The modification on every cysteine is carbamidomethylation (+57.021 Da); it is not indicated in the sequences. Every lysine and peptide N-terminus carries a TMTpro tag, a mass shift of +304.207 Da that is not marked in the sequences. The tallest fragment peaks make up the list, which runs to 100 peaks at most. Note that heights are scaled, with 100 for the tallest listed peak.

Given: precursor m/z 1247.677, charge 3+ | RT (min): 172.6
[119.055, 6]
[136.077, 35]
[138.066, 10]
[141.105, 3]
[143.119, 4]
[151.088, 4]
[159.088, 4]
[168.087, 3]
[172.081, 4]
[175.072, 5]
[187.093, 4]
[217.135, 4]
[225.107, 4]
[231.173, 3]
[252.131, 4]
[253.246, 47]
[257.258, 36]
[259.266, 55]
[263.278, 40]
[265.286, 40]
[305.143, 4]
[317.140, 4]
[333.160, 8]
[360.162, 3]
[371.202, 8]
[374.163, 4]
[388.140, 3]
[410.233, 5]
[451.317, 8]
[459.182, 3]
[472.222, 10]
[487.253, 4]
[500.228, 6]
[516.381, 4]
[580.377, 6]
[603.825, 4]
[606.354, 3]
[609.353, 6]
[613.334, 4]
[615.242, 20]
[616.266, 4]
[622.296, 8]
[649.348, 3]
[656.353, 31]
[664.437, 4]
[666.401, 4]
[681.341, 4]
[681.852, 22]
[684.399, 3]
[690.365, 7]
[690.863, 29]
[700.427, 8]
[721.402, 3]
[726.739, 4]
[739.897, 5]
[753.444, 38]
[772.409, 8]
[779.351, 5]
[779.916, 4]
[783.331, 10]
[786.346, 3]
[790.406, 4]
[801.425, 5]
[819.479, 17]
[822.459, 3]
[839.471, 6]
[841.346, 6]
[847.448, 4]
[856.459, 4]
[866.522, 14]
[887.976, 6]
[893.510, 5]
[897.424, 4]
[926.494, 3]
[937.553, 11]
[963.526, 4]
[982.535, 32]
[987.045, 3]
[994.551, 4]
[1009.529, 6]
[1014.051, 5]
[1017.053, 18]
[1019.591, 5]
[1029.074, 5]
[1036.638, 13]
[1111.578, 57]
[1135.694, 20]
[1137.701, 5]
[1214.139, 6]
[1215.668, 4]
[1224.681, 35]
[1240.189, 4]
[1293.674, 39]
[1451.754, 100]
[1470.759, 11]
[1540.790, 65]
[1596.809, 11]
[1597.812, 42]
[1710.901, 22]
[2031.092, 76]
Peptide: VAMNVYELSSAAGLPCEIDPALVVALSSQK 99%
Chemical formula: C153[13C]14H276N36[15N]4O51S2 | Explained intensity: 51% | Bond coverage: 16 of 29 | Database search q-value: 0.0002
Fragment annotation: [(136.077, "imm Y"), (175.072, "int(SS)"), (451.317, "y1"), (606.354, "b3"), (615.242, "int(PCEID)"), (666.401, "y3"), (700.427, "y11-NH3²⁺"), (753.444, "y4"), (819.479, "b5"), (866.522, "y5"), (937.553, "y6"), (982.535, "b6"), (1019.591, "y7-NH3"), (1036.638, "y7"), (1111.578, "b7"), (1135.694, "y8"), (1215.668, "y21²⁺"), (1224.681, "b8"), (1293.674, "b9-H2O"), (1451.754, "b11-H2O"), (1540.790, "b12"), (1597.812, "b13"), (1710.901, "b14"), (2031.092, "y16")]

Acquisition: Source species: Cricetulus griseus. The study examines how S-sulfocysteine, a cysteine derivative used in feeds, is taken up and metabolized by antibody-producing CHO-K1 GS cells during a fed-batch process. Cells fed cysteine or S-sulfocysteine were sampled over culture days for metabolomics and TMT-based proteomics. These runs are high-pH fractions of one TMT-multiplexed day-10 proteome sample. The sample: run type: fraction series; strain: CHO-K1 GS; material: cells; extract: tryptic peptides, high pH reversed-phase fraction; fraction: fraction 4. Digestion protease: trypsin. The spectra were recorded on timsTOF Pro.